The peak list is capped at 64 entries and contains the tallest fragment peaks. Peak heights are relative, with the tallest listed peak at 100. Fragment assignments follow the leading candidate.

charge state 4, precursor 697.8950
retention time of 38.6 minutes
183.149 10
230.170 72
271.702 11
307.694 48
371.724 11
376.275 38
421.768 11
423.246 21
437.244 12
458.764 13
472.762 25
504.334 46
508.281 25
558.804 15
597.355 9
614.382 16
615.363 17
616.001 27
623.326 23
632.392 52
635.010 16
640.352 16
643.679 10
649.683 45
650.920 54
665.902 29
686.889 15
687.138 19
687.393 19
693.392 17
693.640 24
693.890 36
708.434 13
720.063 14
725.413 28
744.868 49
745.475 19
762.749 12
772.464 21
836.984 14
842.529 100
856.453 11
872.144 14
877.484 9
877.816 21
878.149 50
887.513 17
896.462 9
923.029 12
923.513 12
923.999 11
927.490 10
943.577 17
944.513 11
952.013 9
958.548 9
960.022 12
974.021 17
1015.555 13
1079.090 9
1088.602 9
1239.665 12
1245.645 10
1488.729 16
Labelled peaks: y1 +K(tmt) at 376.275 | y2 +Q at 504.334 | y3 +Q at 632.392 | y4 +L at 745.475 | y5 +P at 842.529 | y5 2+ at 421.768 | y6 +T at 943.577 | y7 2+ +K(tmt) at 650.920 | y8 2+ +D at 708.434 | y9 2+ +Q at 772.464 | y10 2+ +E at 836.984 | y11 2+ +T at 887.513 | y12 2+ +A at 923.029 | y13 2+ +A at 958.548 | b3 +(tmt)-IRD at 614.382 | b3 2+ at 307.694 | b4 2+ +Q at 371.724 | b5 2+ +M at 437.244 | b6 +A at 944.513 | b6 2+ at 472.762 | b7 +A at 1015.555 | b7 2+ at 508.281 | b8 2+ +T at 558.804 | b9 +E at 1245.645 | b9 2+ at 623.326 | b11 +QD at 1488.729 | b11 2+ at 744.868 | b12 3+ +K(tmt) at 616.001 | b13 2+ +T at 974.021 | b13 3+ at 649.683 | b15 2+ +PL at 1079.090 | y3-NH3 at 615.363 | b3-NH3 at 597.355 | b4-NH3 at 725.413 | b5-NH3 at 856.453 | b6-NH3 at 927.490 | parent-H2O 4+ at 693.392 | parent-NH3 4+ at 693.640 | tag ion at 230.170 | parent-NH3 4+ isotope at 693.890
Top hit: (tmt)-IRDQMAATEQDK(tmt)TPLQQK(tmt)
Chance of being right: 0.99
Modified residues: a TMT 6/10/11-plex tag on the N-terminus, a TMT 6/10/11-plex tag on K12 and a TMT 6/10/11-plex tag on K18 | Molecular formula: C111[13C]12H209N30[15N]3O37S | Calculated mass: 2787.5521 Da | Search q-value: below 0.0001 | From protein: Sarcoplasmic/endoplasmic reticulum calcium ATPase 1 (Atp2a1, Q8R429) | Organism: Mus musculus

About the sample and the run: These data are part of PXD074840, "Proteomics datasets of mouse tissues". The biological source of the sample is Mus musculus. Sample conditions: strain: C57BL/6N; sex: male and female mixed in TMT set. Proteolytic enzyme: trypsin. Mass spectrometer Orbitrap Exploris 240, fragmentation HCD.